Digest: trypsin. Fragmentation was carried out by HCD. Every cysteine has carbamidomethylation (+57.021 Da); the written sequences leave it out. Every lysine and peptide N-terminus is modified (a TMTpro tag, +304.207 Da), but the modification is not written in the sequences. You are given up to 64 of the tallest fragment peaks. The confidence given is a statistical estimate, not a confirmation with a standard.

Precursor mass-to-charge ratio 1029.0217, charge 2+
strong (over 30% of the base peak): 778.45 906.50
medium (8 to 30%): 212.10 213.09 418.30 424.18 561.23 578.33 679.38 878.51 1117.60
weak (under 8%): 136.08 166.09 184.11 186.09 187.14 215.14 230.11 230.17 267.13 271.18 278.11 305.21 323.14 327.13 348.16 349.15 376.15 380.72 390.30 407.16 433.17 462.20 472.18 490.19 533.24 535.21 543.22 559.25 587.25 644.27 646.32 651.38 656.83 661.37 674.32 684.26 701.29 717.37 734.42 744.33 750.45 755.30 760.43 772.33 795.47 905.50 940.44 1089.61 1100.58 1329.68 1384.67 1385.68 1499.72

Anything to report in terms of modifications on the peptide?
No, none to report.

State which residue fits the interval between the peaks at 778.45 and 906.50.
A residue mass of 128.06, that of glutamine (Q), matches the observed gap of 128.05.

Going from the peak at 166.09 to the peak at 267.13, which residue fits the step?
Subtraction gives 101.04, which matches the residue mass of threonine (T) (101.05).

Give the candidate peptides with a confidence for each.
1) ICTVQPNPDYGGAITF (confident)

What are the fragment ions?
136.08 immonium Y, 166.09 y1, 184.11 int(PN-CO), 186.09 int(GGA), 187.14 int(IT-CO), 212.10 int(PN), 213.09 int(PD), 215.14 int(IT), 267.13 y2, 278.11 int(YGG), 305.21 intact tag, 327.13 int(NPD), 349.15 int(YGGA), 376.15 int(PDY), 390.30 a1, 418.30 b1, 424.18 int(PNPD), 433.17 int(PDYG), 490.19 int(NPDY), 561.23 int(PDYGGA), 578.33 b2, 587.25 int(PNPDY), 644.27 int(PNPDYG), 651.38 a3, 661.37 b3-H2O, 679.38 b3, 750.45 a4, 760.43 b4-H2O, 778.45 b4, 878.51 a5, 906.50 b5, 940.44 y9, 1089.61 a7, 1100.58 b7-NH3, 1117.60 b7, 1329.68 b9

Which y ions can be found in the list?
y1, y2 and y9.